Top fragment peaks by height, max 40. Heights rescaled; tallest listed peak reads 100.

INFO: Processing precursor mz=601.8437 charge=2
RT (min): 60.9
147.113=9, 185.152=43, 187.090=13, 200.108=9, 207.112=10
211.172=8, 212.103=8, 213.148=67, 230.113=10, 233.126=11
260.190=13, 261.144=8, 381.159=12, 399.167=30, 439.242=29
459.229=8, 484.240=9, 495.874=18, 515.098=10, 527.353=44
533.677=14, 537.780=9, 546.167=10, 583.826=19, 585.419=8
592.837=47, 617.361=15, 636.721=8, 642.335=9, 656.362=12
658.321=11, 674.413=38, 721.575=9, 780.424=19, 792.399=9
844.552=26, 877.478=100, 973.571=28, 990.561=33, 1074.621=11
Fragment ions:
- 147.113: y1 +K
- 527.353: y5
- 674.413: y6 +F
- 973.571: y9 +EGL
- 1074.621: y10 +T
- 230.113: b2 +QT
- 212.103: b2-H2O
- 658.321: b6-H2O
- 592.837: prec-H2O++
Best candidate: QTEGLFPGILK (99%)
PTMs: none
Chemical formula: C56H91N13O16
Precursor mass error: +1.8 ppm
Matched intensity: 26%
Bonds covered: 5 of 10
From protein: Uncharacterized protein (TGME49_222050, S8GJL0)
Location: 281-291
Neutral mass: 1201.673 Da

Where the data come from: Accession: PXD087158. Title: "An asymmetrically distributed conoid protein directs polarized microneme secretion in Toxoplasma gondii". Species: Toxoplasma gondii ME49. Biotinylated proteins enriched on streptavidin magnetic beads, separated by SDS-PAGE, in-gel reduced, alkylated and trypsin-digested; peptides analysed by LC-MS/MS on Orbitrap Astral and Orbitrap Eclipse. Recorded for this sample: extract: streptavidin enrichment of biotinylated proteins, in-gel tryptic digest. Protease used: trypsin.